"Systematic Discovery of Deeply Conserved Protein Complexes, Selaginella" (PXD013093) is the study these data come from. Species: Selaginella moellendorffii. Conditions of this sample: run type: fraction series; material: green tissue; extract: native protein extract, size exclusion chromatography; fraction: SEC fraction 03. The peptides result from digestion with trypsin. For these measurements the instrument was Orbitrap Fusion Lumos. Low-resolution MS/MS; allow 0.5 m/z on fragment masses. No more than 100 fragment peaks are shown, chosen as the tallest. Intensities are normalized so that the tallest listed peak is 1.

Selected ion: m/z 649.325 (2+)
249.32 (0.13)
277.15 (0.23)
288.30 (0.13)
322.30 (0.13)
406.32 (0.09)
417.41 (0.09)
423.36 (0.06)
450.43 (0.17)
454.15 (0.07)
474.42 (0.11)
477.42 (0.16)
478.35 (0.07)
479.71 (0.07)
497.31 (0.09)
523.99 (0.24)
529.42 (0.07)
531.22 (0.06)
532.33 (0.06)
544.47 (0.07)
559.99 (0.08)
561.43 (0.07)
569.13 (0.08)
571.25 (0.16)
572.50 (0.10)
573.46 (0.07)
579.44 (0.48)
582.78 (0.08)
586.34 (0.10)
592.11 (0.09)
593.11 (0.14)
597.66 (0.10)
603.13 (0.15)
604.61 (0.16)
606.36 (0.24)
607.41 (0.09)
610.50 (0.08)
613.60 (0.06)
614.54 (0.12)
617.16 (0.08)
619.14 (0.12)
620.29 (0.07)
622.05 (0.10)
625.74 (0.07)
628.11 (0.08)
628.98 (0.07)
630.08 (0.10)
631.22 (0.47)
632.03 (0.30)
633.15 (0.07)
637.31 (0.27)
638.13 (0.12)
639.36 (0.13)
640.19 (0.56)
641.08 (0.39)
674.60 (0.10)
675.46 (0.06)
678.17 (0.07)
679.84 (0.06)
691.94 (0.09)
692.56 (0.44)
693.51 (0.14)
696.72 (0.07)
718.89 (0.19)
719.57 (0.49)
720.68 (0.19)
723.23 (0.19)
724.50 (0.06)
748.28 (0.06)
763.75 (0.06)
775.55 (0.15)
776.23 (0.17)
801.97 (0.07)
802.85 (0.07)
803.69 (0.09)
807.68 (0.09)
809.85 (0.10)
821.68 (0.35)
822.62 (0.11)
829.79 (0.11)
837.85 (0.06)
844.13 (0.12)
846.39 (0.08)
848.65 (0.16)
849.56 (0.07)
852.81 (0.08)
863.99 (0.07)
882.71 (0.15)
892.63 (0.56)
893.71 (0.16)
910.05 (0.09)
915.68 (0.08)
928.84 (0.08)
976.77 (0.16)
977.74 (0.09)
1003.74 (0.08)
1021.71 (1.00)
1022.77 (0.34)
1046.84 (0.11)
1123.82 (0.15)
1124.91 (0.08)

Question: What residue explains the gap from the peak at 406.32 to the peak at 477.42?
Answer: The spacing comes out at 71.10. That corresponds to alanine (A), residue mass 71.04.

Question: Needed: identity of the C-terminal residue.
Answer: R (arginine).

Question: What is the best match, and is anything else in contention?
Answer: IYEAEIEQFR
Confidence: 99%
Next best: n/a

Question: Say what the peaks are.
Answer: y8 (1021.71), parent-H2O²⁺ (640.19), y7 (892.63), b6 (719.57), y4 (579.44), y5 (692.56), y6 (821.68), y8 M+1 (1022.77), b5 (606.36), b6 M+1 (720.68), y3 (450.43), b8 (976.77), y7 M+1 (893.71), b7 (848.65), b4 (477.42), b9 (1123.82), y9²⁺ (593.11), y5 M+1 (693.51), y2 (322.30), a2 (249.32), y6 M+1 (822.62), b5 M+1 (607.41), b8 M+1 (977.74), b3 (406.32), b9 M+1 (1124.91), y4-H2O (561.43), b7 M+1 (849.56)

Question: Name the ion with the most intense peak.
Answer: m/z 1021.71 = y8; the last 8 residues (EAEIEQFR), charge 1+.